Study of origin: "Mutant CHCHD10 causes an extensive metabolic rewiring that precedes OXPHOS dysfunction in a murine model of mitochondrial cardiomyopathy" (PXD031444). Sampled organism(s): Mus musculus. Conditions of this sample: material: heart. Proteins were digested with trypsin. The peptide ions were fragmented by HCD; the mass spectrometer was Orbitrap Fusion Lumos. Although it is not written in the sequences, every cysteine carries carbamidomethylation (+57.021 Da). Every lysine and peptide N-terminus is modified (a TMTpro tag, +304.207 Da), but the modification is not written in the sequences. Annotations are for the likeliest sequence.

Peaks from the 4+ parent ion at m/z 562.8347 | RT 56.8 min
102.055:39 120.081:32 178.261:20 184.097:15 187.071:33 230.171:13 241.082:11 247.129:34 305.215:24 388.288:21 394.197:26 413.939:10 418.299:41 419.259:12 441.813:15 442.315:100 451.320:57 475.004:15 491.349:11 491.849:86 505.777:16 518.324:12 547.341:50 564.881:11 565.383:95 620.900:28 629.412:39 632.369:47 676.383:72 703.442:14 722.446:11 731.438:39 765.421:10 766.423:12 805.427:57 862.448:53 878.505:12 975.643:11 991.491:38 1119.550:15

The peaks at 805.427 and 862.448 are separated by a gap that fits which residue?
The interval measures 57.021 and matches glycine (G), residue mass 57.021.

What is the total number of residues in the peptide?
A total of 11 residues.

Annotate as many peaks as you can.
{"immonium E": 102.06, "immonium F": 120.08, "int EG": 187.07, "intact tag": 305.22, "b1": 418.30, "y2^2+": 442.32, "y1": 451.32, "y3^2+": 491.85, "b2": 547.34, "y4^2+": 565.38, "y5-NH3^2+": 620.90, "y5^2+": 629.41, "b3": 676.38, "y7^2+": 722.45, "b4": 805.43, "b5": 862.45, "b6": 991.49, "b7": 1119.55}

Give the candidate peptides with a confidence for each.
1. LEEEGEQFVKK (prob. 90%)

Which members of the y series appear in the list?
y1, y2, y3, y4, y5 and y7.

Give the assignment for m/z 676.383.
Ion: b3. m/z: 676.383. Corresponds to the first 3 residues (LEE), charge 1+.

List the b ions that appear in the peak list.
b1, b2, b3, b4, b5, b6 and b7.

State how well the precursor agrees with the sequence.
Expected m/z 562.8306; deviation +7.3 ppm.